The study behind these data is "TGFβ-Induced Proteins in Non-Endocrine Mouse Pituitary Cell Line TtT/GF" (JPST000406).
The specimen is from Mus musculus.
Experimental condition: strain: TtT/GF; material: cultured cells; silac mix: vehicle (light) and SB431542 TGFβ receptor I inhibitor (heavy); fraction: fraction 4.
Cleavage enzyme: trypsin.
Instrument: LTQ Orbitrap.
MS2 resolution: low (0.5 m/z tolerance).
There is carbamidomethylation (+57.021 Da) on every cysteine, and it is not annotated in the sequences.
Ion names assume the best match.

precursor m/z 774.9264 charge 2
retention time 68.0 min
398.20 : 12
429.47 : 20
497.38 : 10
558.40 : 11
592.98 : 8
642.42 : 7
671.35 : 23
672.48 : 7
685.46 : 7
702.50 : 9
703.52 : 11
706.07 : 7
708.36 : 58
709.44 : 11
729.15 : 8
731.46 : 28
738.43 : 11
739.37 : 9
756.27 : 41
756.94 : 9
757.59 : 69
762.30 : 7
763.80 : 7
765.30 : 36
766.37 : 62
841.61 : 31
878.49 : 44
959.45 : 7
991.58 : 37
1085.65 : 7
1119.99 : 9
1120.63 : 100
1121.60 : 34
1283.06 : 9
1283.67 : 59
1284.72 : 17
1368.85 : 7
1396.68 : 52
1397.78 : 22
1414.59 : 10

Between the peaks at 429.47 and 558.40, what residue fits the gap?
With a residue mass of 129.04, glutamate (E) matches the gap of 128.93.

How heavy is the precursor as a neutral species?
1547.838 Da, which is the difference m/z − 1.00728 multiplied by 2.

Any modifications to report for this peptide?
Yes, list a heavy SILAC label on R4 and a heavy SILAC label on K13.

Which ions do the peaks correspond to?
y(3): 429.47
y(4): 558.40
y(5): 671.35
y(7): 841.61
y(9): 1085.65
b(6): 708.36
b(8): 878.49
b(9): 991.58
b(10): 1120.63
b(11): 1283.67
b(11)(2+): 642.42
b(12): 1396.68
b(7)-17: 762.30
a(12): 1368.85
precursor-18(2+): 766.37
y(5) M+1: 672.48
b(6) M+1: 709.44
b(10) M+1: 1121.60
b(11) M+1: 1284.72
b(12) M+1: 1397.78

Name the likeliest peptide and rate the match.
* GMLR(+6)EDAVLEYLK(+6) (confident, 99%)

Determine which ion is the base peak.
The identity of the m/z 1120.63 peak is b(10): the first 10 residues (GMLREDAVLE), charge 1+.

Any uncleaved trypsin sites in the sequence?
There are none.

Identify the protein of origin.
Moesin (Msn, P26041), residues 181 to 193.